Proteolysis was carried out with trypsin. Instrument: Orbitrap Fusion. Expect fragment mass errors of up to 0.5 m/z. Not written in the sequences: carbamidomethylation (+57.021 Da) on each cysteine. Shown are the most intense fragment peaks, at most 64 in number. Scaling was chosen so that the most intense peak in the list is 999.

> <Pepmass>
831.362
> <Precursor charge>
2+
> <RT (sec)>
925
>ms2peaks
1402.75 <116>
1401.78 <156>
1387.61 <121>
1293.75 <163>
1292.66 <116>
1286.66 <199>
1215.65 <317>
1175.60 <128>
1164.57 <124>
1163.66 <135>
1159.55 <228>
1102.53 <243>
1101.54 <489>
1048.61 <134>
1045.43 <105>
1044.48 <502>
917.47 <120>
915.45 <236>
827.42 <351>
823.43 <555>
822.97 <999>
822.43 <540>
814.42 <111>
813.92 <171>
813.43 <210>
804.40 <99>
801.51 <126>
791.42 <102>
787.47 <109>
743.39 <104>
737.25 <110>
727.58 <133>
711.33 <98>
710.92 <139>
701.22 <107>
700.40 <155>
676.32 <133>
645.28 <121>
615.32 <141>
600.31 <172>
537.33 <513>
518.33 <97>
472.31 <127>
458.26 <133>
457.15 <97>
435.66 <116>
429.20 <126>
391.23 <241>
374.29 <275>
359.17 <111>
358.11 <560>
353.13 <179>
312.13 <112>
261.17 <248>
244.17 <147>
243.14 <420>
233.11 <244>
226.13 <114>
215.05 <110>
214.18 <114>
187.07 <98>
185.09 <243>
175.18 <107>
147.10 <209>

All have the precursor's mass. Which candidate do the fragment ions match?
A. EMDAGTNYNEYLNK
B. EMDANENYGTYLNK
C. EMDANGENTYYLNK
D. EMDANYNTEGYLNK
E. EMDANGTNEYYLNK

C, EMDANGENTYYLNK.

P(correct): 0.99
Fragment annotation: 358.11 is b3-H2O | 822.43 is p-H2O++ | 537.33 is y4 | 1044.48 is y8 | 1101.54 is y9 | 243.14 is b2-H2O or y2-H2O | 1215.65 is y10 | 374.29 is y3 | 261.17 is y2 or b2 | 233.11 is a2 | 1102.53 is y9 13C | 915.45 is y7 | 147.10 is y1 | 1286.66 is y11 | 600.31 is b6-H2O | 700.40 is y5 | 458.26 is y7++ | 429.20 is b4-H2O | 801.51 is y6 | 359.17 is b3-H2O 13C | 1045.43 is y8 13C